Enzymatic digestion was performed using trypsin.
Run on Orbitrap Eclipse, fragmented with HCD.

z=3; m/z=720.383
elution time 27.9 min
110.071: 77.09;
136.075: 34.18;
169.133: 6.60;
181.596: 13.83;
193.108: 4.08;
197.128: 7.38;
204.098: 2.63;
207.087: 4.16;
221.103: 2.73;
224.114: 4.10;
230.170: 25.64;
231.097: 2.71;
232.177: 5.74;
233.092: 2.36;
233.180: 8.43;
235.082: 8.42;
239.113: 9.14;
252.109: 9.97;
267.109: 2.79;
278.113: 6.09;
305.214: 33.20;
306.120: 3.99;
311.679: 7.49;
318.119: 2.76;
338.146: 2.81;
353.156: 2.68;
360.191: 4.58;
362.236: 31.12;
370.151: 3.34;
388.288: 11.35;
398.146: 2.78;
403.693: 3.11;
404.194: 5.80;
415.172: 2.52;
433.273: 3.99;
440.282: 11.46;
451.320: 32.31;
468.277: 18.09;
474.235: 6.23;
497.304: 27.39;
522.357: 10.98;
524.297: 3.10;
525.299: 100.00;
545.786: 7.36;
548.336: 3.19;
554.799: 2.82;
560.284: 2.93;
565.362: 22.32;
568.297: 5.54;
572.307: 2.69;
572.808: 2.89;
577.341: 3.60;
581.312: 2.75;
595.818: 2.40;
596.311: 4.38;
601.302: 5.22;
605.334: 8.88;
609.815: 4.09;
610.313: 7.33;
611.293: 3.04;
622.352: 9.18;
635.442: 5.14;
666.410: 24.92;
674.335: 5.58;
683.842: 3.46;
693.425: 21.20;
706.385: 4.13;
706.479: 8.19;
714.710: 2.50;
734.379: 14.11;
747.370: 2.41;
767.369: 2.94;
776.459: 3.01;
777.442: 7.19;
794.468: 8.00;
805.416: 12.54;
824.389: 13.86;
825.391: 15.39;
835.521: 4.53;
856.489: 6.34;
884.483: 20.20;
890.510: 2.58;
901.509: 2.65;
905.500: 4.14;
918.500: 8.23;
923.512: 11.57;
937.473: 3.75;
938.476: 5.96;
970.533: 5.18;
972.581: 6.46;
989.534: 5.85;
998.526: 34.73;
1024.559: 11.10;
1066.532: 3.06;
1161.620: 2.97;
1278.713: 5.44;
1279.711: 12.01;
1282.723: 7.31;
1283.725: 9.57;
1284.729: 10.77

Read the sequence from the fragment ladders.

In neutral form, the 3+ precursor at m/z 720.383 has a mass of 2158.127 Da.

Starting from water plus a proton (19.018), the y series reads from the C-terminus:
y1 451.320: +432.302 = K(+304.21)
y2 565.362: +114.042 = N
y3 666.410: +101.048 = T
y4 794.468: +128.058 = Q
y5 923.512: +129.044 = E
y6 1024.559: +101.047 = T
y7 1161.620: +137.061 = H
What remains between the final y ion and the whole peptide (MH+)? 997.51 = a gap, not read here

Beginning at a proton (1.007), read the b ions from the N-terminus:
b1 362.236: +361.229 = G with the terminal +304.21
b2 525.299: +163.063 = Y
b3 622.352: +97.053 = P
b5 884.483: +262.131 = a gap consistent with V + Y
b6 998.526: +114.043 = N

What the steps support is [TMTpro]-GYP<262.131>NHTEQTNK[TMTpro]; they leave the rest open.

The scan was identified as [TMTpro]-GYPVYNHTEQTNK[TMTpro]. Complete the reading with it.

VY accounts for the 262.131 gap (calc. 262.132).
Whole peptide: calculated 2158.130 Da, measured 2158.127.

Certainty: 99%
Matched peaks: 451.320 -> y1 +K[TMTpro] | 565.362 -> y2 +N | 666.410 -> y3 +T | 794.468 -> y4 +Q | 923.512 -> y5 +E | 1024.559 -> y6 +T | 1161.620 -> y7 +H | 581.312 -> y7(2+) | 362.236 -> b1 +[TMTpro]-G | 525.299 -> b2 +Y | 622.352 -> b3 +P | 884.483 -> b5 +VY | 998.526 -> b6 +N | 568.297 -> b7(2+) +H | 747.370 -> b10(2+) +TEQ | 548.336 -> y2-NH3 | 776.459 -> y4-H2O | 777.442 -> y4-NH3 | 905.500 -> y5-H2O | 572.307 -> y7-H2O(2+) | 609.815 -> b8-H2O(2+) | 610.313 -> b8-NH3(2+) | 674.335 -> b9-H2O(2+) | 497.304 -> a2 | 856.489 -> a5 | 970.533 -> a6 | 714.710 -> precursor-NH3(3+) | 169.133 -> int(PV-CO) | 197.128 -> int(PV) | 221.103 -> int(HT-H2O) | 224.114 -> int(NH-CO) | 231.097 -> int(TE) | 239.113 -> int(HT) | 252.109 -> int(NH) | 278.113 -> int(YN) | 353.156 -> int(NHT) | 360.191 -> int(YPV) | 415.172 -> int(YNH) | 474.235 -> int(PVYN) | 611.293 -> int(PVYNH) | 110.071 -> imm H | 136.075 -> imm Y | 305.214 -> whole tag | 572.808 -> y7-H2O(2+) iso1